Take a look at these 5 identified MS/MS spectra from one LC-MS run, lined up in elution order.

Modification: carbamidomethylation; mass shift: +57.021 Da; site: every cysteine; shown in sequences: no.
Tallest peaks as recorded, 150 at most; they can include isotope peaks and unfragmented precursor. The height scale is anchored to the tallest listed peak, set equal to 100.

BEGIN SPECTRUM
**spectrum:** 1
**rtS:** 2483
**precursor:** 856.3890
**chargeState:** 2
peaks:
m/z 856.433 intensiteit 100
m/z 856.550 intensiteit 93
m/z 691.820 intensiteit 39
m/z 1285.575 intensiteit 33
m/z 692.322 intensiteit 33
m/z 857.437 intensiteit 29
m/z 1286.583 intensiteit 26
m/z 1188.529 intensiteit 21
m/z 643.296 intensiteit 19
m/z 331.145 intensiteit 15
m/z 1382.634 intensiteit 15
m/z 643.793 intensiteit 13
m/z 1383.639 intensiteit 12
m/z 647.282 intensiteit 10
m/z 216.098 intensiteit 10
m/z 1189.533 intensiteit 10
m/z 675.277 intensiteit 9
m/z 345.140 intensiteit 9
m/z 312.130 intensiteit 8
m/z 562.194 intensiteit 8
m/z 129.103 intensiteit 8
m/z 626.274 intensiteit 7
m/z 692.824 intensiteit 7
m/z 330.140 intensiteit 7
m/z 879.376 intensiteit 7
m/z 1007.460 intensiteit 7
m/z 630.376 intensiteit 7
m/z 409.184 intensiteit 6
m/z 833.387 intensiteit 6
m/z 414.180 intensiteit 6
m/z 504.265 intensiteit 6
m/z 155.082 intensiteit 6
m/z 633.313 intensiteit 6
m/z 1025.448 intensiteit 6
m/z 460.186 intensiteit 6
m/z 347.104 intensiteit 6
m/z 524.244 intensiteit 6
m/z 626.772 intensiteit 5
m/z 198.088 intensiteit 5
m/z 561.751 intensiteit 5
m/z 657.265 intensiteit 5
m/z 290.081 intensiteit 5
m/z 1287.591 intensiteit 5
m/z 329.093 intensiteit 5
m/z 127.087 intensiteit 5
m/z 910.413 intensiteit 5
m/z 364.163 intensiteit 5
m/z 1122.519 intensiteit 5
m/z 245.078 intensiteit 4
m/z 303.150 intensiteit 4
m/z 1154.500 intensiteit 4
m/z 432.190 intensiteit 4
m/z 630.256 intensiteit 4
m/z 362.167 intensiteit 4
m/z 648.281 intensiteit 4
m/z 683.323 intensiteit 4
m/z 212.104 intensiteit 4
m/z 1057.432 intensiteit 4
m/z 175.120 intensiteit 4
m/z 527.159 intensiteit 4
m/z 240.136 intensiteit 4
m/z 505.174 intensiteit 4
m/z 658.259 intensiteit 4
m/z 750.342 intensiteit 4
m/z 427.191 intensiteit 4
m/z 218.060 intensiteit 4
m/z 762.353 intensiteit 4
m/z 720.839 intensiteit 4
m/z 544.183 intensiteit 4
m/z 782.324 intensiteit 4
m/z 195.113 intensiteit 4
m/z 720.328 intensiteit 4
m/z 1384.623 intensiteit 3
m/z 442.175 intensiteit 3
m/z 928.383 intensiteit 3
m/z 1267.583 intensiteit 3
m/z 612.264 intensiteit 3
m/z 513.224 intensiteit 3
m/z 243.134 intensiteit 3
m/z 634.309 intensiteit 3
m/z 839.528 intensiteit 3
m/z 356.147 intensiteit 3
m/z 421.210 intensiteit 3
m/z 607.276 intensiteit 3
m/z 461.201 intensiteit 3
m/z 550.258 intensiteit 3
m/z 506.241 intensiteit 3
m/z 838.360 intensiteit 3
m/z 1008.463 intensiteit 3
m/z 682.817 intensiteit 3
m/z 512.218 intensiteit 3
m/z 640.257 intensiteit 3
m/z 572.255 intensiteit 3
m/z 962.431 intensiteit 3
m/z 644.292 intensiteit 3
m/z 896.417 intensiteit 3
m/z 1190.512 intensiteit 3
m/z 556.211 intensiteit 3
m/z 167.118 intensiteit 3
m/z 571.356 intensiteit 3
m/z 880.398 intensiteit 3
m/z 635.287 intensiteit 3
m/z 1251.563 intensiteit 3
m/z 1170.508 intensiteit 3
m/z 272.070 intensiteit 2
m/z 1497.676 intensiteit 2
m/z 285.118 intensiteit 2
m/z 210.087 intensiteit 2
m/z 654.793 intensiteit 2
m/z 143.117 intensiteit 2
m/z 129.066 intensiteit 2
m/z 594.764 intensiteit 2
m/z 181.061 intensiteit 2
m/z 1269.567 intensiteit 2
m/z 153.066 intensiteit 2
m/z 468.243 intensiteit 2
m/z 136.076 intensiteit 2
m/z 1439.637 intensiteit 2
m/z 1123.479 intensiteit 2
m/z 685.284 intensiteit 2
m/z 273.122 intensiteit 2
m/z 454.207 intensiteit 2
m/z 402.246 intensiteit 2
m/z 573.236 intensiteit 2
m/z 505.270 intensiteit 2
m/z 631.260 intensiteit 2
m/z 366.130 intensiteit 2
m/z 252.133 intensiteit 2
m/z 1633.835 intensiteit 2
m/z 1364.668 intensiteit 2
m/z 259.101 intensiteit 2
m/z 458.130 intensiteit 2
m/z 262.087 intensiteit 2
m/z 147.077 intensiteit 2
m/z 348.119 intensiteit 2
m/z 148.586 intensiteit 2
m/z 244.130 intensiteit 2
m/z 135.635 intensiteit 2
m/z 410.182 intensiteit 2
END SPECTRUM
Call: GSAGGPPPEEAEEKDEL
Certainty: confident
Mass error: +2.9 ppm; Matched intensity: 42%; Peptide ends: one end was not made by the enzyme; Order not shown by the fragments: G1-A3, P8-E9, K14-L17
What each peak is:
- 504.265: y4
- 633.313: y5 +E
- 762.353: y6 +E
- 833.387: y7 +A
- 962.431: y8 +E
- 1188.529: y10 +PE
- 594.764: y10^2
- 1285.575: y11 +P
- 643.296: y11^2
- 1382.634: y12 +P
- 691.820: y12^2
- 1439.637: y13 +G
- 720.328: y13^2
- 216.098: b3 +GSA
- 273.122: b4 +G
- 330.140: b5 +G
- 427.191: b6 +P
- 524.244: b7 +P
- 750.342: b9 +PE
- 879.376: b10 +E
- 243.134: y2-H2O
- 1170.508: y10-H2O
- 1267.583: y11-H2O
- 682.817: y12-H2O^2
- 198.088: b3-H2O
- 312.130: b5-H2O
- 409.184: b6-H2O
- 506.241: b7-H2O
- 1190.512: b13-H2O
- 782.324: b16-NH3^2
- 127.087: internal-GP-CO
- 129.066: internal-AG
- 155.082: internal-GP
- 167.118: internal-PP-CO
- 195.113: internal-PP
- 212.104: internal-GGP
- 244.130: internal-KD
- 245.078: internal-DE
- 252.133: internal-GPP
- 356.147: internal-PEE
- 421.210: internal-PPPE
- 505.270: y4 13C
- 643.793: y11^2 13C
- 644.292: y11^2 13C2
- 683.323: y12-H2O^2 13C
- 692.322: y12^2 13C
- 692.824: y12^2 13C2
- 1189.533: y10 13C
- 1286.583: y11 13C
- 1287.591: y11 13C2
- 1383.639: y12 13C

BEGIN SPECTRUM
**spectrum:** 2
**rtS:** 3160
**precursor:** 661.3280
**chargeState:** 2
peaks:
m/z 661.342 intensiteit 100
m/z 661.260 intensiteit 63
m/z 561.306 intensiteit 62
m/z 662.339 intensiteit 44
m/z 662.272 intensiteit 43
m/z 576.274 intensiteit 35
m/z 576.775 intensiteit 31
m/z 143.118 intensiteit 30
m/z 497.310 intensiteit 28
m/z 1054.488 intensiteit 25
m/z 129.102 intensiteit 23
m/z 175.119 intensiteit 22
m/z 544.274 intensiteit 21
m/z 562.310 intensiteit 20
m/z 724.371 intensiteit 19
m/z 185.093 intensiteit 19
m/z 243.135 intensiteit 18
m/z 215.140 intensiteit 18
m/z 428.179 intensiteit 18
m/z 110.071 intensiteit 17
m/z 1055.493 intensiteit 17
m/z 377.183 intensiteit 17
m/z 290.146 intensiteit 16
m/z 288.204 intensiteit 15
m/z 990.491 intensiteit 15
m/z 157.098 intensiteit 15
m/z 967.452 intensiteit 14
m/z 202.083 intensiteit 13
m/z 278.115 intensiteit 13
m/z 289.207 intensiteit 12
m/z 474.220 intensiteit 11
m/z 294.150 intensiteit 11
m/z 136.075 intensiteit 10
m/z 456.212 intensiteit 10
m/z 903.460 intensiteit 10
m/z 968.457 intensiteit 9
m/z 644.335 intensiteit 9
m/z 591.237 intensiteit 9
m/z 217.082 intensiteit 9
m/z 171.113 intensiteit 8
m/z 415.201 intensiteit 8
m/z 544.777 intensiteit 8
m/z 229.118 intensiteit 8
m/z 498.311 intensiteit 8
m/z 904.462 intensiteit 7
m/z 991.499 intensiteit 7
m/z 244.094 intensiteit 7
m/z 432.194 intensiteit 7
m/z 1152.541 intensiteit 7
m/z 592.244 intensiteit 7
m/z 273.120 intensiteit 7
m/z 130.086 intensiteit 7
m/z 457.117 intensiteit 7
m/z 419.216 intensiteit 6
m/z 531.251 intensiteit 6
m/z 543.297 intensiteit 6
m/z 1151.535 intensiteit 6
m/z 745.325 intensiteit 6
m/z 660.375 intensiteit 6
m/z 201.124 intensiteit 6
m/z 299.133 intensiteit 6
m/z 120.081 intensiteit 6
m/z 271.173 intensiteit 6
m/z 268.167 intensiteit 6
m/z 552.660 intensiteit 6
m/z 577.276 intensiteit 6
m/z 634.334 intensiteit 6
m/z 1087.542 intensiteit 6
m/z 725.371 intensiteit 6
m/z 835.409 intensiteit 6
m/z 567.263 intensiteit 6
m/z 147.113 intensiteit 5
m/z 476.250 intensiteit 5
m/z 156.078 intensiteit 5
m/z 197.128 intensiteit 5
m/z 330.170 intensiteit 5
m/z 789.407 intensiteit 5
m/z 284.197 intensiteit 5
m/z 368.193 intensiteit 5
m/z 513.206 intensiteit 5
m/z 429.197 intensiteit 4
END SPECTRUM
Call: GLPSNEYPGLM[+15.9949]K
Certainty: confident
Mass error: +2.3 ppm; Matched intensity: 44%; Peptide ends: one end was not made by the enzyme; Order not shown by the fragments: G1-L2, N5-E6, P8-L10
What each peak is:
- 147.113: y1 +K
- 294.150: y2 +M[+15.9949]
- 561.306: y5 +PGL
- 724.371: y6 +Y
- 967.452: y8 +NE
- 1054.488: y9 +S
- 1151.535: y10 +P
- 576.274: y10^2
- 171.113: b2 +GL
- 268.167: b3 +P
- 129.102: y1-H2O
- 130.086: y1-NH3
- 497.310: y5-CH4SO
- 544.274: y5-NH3
- 660.375: y6-CH4SO
- 835.409: y7-H2O
- 903.460: y8-CH4SO
- 990.491: y9-CH4SO
- 1087.542: y10-CH4SO
- 567.263: y10-H2O^2
- 143.118: a2
- 299.133: internal-PSN
- 415.201: internal-PGLM[+15.9949]
- 428.179: internal-PSNE
- 136.075: immonium Y
- 498.311: y5-CH4SO 13C
- 562.310: y5 13C
- 576.775: y10^2 13C
- 577.276: y10^2 13C2
- 725.371: y6 13C
- 904.462: y8-CH4SO 13C
- 968.457: y8 13C
- 991.499: y9-CH4SO 13C
- 1055.493: y9 13C
- 1152.541: y10 13C

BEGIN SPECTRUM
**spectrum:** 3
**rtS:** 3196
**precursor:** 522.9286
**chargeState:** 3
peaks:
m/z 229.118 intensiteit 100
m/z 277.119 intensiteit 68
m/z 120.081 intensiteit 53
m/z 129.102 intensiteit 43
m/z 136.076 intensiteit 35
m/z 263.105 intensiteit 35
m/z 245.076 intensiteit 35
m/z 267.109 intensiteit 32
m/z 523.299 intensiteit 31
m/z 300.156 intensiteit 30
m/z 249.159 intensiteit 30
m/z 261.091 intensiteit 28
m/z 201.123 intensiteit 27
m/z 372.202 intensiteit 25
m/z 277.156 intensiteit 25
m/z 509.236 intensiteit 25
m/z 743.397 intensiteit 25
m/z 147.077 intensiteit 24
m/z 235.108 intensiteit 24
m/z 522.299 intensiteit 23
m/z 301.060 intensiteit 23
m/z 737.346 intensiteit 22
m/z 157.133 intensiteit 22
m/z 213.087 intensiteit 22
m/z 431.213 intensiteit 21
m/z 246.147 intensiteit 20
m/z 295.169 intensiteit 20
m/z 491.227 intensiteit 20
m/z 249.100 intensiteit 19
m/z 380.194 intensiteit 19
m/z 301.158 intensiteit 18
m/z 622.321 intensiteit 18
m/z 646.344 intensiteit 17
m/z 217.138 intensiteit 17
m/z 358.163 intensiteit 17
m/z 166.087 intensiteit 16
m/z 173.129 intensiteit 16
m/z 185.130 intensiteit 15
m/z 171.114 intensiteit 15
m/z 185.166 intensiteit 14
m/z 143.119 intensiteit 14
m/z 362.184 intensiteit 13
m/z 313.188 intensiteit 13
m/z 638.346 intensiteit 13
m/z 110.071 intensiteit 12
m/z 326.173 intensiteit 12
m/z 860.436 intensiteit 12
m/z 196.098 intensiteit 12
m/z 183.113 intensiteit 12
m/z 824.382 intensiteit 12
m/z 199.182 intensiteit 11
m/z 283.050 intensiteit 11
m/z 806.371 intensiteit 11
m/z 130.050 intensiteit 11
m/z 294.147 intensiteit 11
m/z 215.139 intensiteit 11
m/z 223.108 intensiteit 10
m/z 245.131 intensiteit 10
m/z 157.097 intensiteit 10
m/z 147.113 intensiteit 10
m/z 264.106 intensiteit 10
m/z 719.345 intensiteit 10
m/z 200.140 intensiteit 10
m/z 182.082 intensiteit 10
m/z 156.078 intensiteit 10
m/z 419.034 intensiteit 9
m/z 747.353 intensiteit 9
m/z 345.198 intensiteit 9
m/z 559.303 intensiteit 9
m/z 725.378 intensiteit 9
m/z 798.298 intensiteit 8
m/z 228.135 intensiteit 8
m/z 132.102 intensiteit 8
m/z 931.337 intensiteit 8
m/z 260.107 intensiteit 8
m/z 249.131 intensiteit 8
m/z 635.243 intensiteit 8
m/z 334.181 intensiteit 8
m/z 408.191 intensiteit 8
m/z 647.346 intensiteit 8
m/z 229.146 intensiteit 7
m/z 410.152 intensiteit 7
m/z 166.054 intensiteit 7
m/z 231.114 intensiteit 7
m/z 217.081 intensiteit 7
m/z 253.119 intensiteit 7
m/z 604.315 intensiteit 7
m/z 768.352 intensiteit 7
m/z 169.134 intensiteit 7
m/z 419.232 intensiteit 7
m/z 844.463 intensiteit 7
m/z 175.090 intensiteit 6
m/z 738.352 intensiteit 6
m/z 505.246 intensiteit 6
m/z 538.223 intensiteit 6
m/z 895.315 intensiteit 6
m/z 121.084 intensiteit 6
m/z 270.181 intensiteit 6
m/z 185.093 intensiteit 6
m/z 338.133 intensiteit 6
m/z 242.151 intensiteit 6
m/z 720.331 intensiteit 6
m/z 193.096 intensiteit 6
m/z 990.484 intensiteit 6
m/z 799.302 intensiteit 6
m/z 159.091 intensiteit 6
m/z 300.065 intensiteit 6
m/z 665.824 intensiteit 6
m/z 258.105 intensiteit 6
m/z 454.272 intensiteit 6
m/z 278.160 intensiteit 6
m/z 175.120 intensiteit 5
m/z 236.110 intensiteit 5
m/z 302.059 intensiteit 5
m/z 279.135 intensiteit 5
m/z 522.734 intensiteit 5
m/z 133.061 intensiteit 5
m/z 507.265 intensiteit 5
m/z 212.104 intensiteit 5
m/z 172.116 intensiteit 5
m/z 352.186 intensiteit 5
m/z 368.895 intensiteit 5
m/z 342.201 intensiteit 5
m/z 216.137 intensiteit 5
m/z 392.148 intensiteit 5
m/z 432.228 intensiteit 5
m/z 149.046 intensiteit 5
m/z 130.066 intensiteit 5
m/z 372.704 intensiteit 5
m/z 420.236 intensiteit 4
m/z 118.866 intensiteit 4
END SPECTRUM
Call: EHLELDSPSKPDLS
Certainty: confident
Mass error: +4.2 ppm; Matched intensity: 23%; Peptide ends: one end was not made by the enzyme; Order not shown by the fragments: E1-H2, P11-S14
What each peak is:
- 431.213: y4
- 559.303: y5 +K
- 646.344: y6 +S
- 743.397: y7 +P
- 372.202: y7^2
- 267.109: b2 +EH
- 380.194: b3 +L
- 509.236: b4 +E
- 622.321: b5 +L
- 737.346: b6 +D
- 824.382: b7 +S
- 201.123: y2-H2O
- 725.378: y7-H2O
- 249.100: b2-H2O
- 362.184: b3-H2O
- 491.227: b4-H2O
- 604.315: b5-H2O
- 719.345: b6-H2O
- 806.371: b7-H2O
- 665.824: b12-H2O^2
- 313.188: internal-PSK
- 326.173: internal-PDL
- 358.163: internal-ELD
- 110.071: immonium H
- 372.704: y7^2 13C
- 647.346: y6 13C
- 738.352: b6 13C

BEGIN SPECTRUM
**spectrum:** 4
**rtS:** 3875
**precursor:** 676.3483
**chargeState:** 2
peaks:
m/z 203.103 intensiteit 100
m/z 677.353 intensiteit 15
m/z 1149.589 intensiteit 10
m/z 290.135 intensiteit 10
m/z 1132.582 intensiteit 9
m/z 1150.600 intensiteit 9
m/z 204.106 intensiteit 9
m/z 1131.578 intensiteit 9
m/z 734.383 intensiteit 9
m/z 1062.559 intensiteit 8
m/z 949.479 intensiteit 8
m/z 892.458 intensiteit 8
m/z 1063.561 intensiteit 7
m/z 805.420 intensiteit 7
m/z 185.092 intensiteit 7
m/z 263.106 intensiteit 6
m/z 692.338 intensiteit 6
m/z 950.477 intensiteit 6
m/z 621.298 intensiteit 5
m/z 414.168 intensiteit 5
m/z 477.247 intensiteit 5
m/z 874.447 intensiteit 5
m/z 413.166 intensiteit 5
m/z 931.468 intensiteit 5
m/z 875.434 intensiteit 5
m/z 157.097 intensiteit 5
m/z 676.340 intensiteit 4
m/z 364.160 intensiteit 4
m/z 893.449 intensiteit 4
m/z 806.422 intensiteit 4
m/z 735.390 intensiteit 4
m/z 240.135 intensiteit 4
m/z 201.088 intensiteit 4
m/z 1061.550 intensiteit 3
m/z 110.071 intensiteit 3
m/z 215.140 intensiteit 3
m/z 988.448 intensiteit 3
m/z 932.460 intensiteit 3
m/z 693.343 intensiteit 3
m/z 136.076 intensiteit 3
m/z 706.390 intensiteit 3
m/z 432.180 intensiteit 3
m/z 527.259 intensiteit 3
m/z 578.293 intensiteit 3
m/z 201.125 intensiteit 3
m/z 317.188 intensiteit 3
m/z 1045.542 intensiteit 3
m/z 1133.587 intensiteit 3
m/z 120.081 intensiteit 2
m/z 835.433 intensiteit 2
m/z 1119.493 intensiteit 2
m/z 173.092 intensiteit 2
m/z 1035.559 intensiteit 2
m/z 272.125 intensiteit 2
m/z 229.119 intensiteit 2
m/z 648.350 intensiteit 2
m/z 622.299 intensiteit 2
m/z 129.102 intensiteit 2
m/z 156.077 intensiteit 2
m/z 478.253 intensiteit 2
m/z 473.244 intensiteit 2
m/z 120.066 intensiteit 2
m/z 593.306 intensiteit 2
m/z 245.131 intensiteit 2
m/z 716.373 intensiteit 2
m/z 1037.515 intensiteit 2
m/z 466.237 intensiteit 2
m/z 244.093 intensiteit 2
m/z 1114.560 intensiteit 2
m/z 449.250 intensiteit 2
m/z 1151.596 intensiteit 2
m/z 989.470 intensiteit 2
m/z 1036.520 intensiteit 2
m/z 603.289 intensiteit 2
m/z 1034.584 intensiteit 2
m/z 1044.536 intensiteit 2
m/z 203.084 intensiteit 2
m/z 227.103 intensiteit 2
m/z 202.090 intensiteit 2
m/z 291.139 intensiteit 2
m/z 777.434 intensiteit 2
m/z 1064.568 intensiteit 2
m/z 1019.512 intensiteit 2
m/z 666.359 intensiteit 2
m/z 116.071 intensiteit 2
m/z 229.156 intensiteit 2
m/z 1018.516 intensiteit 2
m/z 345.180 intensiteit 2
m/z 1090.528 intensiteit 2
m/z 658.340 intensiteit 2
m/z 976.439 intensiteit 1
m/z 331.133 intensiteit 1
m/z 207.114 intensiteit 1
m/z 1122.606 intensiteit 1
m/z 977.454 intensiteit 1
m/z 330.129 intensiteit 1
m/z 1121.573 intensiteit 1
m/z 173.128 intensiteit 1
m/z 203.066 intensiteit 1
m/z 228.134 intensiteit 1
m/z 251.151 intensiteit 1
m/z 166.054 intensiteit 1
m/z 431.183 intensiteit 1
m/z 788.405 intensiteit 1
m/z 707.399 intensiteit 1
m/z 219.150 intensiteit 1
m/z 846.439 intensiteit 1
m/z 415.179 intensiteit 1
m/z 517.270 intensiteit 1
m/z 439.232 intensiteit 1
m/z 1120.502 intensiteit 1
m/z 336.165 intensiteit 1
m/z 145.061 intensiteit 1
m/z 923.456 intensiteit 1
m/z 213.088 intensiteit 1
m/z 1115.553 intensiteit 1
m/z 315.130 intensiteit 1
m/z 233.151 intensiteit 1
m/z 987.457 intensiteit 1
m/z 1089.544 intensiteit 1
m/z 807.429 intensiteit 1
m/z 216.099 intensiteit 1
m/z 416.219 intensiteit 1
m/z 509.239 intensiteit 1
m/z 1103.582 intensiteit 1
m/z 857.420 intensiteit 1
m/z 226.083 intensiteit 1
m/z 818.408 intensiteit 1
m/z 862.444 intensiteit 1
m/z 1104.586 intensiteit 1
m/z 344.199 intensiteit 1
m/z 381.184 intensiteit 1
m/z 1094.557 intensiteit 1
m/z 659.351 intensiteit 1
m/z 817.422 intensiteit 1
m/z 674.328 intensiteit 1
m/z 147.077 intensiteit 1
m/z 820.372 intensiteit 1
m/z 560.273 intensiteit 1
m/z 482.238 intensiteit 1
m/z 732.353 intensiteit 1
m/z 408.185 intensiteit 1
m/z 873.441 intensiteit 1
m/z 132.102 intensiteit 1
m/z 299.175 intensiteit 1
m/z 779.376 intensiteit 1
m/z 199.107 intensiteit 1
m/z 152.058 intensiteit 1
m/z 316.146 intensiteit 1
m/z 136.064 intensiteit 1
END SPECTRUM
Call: GSIPEHITNLSPS
Certainty: confident
Mass error: +3.0 ppm; Matched intensity: 58%; Peptide ends: one end was not made by the enzyme; Order not shown by the fragments: G1-S2, P4-H6, P12-S13
What each peak is:
- 203.103: y2 +PS
- 290.135: y3 +S
- 1094.557: y10
- 145.061: b2 +GS
- 621.298: b6
- 734.383: b7 +I
- 835.433: b8 +T
- 949.479: b9 +N
- 1062.559: b10 +L
- 1149.589: b11 +S
- 185.092: y2-H2O
- 272.125: y3-H2O
- 240.135: b3-H2O
- 603.289: b6-H2O
- 716.373: b7-H2O
- 817.422: b8-H2O
- 931.468: b9-H2O
- 1044.536: b10-H2O
- 1045.542: b10-NH3
- 1131.578: b11-H2O
- 593.306: a6
- 706.390: a7
- 173.128: internal-SI-CO
- 199.107: internal-PE-CO
- 201.125: internal-SI
- 215.140: internal-IT
- 216.099: internal-TN
- 227.103: internal-PE
- 228.134: internal-NL
- 251.151: internal-HI
- 364.160: internal-PEH
- 477.247: internal-IPEH
- 578.293: internal-PEHIT
- 692.338: internal-PEHITN
- 110.071: immonium H
- 204.106: y2 13C
- 291.139: y3 13C
- 478.253: internal-IPEH 13C
- 622.299: b6 13C
- 693.343: internal-PEHITN 13C
- 707.399: a7 13C
- 735.390: b7 13C
- 950.477: b9 13C
- 1063.561: b10 13C
- 1064.568: b10 13C2
- 1132.582: b11-H2O 13C
- 1133.587: b11-H2O 13C2
- 1150.600: b11 13C
- 1151.596: b11 13C2

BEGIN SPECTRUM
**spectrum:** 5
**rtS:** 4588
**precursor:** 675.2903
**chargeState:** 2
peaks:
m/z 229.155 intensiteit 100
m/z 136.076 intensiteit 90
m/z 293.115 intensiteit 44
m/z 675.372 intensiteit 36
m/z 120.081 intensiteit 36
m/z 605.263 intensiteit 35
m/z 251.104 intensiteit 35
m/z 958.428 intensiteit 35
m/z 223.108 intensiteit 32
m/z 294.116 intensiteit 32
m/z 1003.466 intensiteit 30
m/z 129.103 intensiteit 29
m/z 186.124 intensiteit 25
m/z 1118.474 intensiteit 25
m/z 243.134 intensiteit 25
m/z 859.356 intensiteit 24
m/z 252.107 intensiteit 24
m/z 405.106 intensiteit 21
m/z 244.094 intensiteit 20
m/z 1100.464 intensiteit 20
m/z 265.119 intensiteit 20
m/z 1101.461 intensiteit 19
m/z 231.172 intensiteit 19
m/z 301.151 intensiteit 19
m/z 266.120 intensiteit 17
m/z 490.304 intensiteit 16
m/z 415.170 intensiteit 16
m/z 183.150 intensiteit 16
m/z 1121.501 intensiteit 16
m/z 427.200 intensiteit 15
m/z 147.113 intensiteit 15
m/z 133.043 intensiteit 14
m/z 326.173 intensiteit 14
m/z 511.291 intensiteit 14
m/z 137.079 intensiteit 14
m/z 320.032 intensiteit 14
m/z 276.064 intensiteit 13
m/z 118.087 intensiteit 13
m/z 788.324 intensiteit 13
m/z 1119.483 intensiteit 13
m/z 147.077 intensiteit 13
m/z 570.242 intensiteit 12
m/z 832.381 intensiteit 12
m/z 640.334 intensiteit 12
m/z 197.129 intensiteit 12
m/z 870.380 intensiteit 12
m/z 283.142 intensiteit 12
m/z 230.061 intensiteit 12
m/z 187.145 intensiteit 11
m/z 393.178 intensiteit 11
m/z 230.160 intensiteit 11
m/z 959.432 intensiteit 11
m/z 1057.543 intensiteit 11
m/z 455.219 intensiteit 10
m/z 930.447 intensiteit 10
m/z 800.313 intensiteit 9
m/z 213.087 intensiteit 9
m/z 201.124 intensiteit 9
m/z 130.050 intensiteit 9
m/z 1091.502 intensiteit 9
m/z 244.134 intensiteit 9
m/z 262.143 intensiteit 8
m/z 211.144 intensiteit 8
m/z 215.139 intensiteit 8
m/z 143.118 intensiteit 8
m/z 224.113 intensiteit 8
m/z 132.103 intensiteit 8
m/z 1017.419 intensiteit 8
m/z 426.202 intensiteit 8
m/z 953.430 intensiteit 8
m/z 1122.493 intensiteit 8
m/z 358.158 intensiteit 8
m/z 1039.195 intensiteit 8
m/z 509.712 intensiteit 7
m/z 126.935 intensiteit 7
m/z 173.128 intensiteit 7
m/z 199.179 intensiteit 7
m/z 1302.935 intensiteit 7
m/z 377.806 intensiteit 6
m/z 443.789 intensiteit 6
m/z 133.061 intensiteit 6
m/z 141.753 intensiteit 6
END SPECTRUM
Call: CDEINLPDMDK
Certainty: probable
Mass error: +1.6 ppm; Matched intensity: 11%; Peptide ends: one end was not made by the enzyme; Order not shown by the fragments: C1-D2, N5-L6, P7-D8
What each peak is:
- 147.113: y1 +K
- 262.143: y2 +D
- 393.178: y3 +M
- 605.263: y5 +PD
- 832.381: y7 +NL
- 276.064: b2 +CD
- 405.106: b3 +E
- 129.103: y1-H2O
- 133.043: a1

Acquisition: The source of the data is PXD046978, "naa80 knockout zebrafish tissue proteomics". The specimen is from Danio rerio. Zebrafish carrying CRISPR knockout alleles of naa80, the actin N-terminal acetyltransferase, were used to test whether Naa80 acetylates actins in vivo. Skeletal muscle, heart and gut from wild-type, heterozygous and homozygous (two allele) adult fish were analysed by shotgun proteomics to read actin N-terminal acetylation status. The proteins had been digested by trypsin. Run on Orbitrap Exploris 480, fragmented with HCD.